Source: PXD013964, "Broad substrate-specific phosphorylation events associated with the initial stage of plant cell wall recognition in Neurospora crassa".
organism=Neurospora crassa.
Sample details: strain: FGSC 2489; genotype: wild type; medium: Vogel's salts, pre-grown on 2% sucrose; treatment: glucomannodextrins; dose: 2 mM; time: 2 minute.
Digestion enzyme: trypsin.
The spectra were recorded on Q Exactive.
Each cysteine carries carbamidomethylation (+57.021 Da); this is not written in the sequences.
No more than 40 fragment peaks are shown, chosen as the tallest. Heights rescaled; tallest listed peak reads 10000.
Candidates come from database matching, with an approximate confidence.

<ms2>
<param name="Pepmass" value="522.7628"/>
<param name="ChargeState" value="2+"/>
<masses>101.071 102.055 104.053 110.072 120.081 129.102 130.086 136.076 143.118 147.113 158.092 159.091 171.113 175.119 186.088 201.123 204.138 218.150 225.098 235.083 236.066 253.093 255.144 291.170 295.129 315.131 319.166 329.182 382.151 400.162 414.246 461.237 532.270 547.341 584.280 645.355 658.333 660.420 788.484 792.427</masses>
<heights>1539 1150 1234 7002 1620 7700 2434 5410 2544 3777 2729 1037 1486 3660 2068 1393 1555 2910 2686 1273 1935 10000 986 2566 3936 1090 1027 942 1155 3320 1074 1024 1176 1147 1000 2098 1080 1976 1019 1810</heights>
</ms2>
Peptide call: DHFLANEAK (confidence 99%)
Modifications: none
Molecular formula: C46H69N13O15
Monoisotopic mass: 1043.5036 Da
Error: +7.1 ppm
Intensity explained: 63%
Backbone bonds with an ion: 6 of 8
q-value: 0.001
Precursor neutral mass: 1043.511 Da
Termini: one end was not made by the enzyme
Fragment assignments: 147.113 = y1+, 218.150 = y2+, 461.237 = y4+, 532.270 = y5+, 645.355 = y6+, 792.427 = y7+, 253.093 = b2+, 400.162 = b3+, 584.280 = b5+, 129.102 = y1-H2O+, 130.086 = y1-NH3+, 201.123 = y2-NH3+, 329.182 = y3-H2O+, 235.083 = b2-H2O+, 382.151 = b3-H2O+, 225.098 = a2+, 158.092 = AN-CO internal, 186.088 = AN internal, 315.131 = ANE internal, 102.055 = Imm-E, 110.072 = Imm-H, 120.081 = Imm-F